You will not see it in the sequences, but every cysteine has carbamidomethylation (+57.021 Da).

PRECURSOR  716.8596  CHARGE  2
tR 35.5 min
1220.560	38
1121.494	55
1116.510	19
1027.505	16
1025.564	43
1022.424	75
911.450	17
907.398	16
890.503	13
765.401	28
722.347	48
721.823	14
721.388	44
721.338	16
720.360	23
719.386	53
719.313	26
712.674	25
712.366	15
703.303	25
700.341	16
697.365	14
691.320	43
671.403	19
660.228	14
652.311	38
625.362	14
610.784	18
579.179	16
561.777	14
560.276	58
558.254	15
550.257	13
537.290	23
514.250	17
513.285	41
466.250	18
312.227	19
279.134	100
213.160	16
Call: IVVVDSEMPSGGSR
Confidence: probable
Modifications: none
Formula: C59H101N17O22S
Precursor mass error: +1.3 ppm
Explained intensity: 30%
Cleavages seen: 6 of 13
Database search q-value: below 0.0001
Peak identities:
m/z 560.28: y6
m/z 691.32: y7
m/z 907.40: y9
m/z 1022.42: y10
m/z 1121.49: y11
m/z 1220.56: y12
m/z 610.78: y12++
m/z 213.16: b2
m/z 312.23: b3

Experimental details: The sample is from Arabidopsis thaliana. Proteins were proteolysed with trypsin. Acquisition instrument: maXis.